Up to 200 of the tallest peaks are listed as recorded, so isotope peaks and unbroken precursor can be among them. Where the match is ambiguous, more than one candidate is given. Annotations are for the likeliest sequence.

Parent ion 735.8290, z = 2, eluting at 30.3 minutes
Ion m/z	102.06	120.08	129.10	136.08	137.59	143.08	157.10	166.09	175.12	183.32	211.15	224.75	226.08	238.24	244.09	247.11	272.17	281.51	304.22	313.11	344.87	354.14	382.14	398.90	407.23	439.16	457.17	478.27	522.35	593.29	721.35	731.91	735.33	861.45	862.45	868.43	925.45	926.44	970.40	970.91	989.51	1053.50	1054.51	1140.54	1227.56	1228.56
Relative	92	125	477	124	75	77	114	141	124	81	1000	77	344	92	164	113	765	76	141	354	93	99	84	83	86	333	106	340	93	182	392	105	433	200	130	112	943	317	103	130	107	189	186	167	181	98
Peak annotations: 925.45 -> y8; 129.10 -> y1-H2O; 721.35 -> y6; 313.11 -> b3-H2O; 226.08 -> b2-H2O; 478.27 -> y4; 926.44 -> y8 isotope; 861.45 -> y8-CH4SO; 1053.50 -> y10; 1054.51 -> y10 isotope; 593.29 -> y5; 1227.56 -> y12; 1140.54 -> y11; 244.09 -> b2; 862.45 -> y8-CH4SO isotope; 120.08 -> imm F; 868.43 -> y7; 989.51 -> y10-CH4SO; 457.17 -> b5-H2O; 1228.56 -> y12 isotope; 102.06 -> a1; 407.23 -> y3
Sequences that fit:
  ENSSGAGFQDAM[+15.9949]LK [99%]
PTMs: oxidation on M12
Molecular formula: C60H95N17O24S
Calculated mass: 1469.6457 Da
Mass error: -1.5 ppm
Matched intensity: 54%
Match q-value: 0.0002
From protein: magnesium chelatase (chlH, P73020)
Protein positions: 150-163
Neutral mass: 1469.643 Da
Residues whose order the peaks leave open: E1-N2, G5-A6, M12-K14

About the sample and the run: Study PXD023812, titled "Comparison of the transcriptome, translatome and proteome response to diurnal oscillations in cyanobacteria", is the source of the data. Sample source (organism): Synechocystis sp. PCC 6803 substr. GT-I. Recorded for this sample: strain: PCC 6803 substrain GT-I; material: cells; medium: BG-11; setting: turbidostat photobioreactor, artificial day-night light regime, 7% CO2. Proteins were proteolysed with trypsin. Acquisition: HCD on Q Exactive HF.